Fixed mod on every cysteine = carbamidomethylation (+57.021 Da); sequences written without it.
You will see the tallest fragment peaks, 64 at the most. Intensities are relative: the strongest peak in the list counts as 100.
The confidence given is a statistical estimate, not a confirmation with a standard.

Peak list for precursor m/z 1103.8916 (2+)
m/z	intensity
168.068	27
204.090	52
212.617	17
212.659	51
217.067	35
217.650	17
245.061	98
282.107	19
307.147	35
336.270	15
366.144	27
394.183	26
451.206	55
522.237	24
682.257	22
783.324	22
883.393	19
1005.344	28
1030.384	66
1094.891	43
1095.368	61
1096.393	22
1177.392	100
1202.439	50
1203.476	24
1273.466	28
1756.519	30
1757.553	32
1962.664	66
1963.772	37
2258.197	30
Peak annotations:
- 307.147: y(2)
- 394.183: y(3)
- 451.206: y(4)
- 522.237: y(5)
- 682.257: y(6)
- 783.324: y(7)
- 1030.384: y(9)
- 1202.439: y(11)
- 1273.466: y(12)
- 1962.664: y(18)
- 245.061: b(2)
- 1005.344: b(9)
- 1177.392: b(11)
- 1756.519: b(16)
- 217.067: a(2)
- 1094.891: precursor-18(2+)
- 1095.368: precursor-17(2+)
Best match: M[Oxidation]D[Dehydrated]PNCSCAAGDSCTCAGSCK
Estimated confidence: 80%
Next best: M[Oxidation]DPNCS[Dehydrated]CAAGDSCTCAGSCK - 5%
Species: Homo sapiens
Measured neutral mass: 2205.769 Da

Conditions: The analysed material came from Homo sapiens. Recorded for this sample: strain: HK-2; material: cells. Protease for the digest: trypsin. Note that the data were acquired on Q Exactive with HCD fragmentation.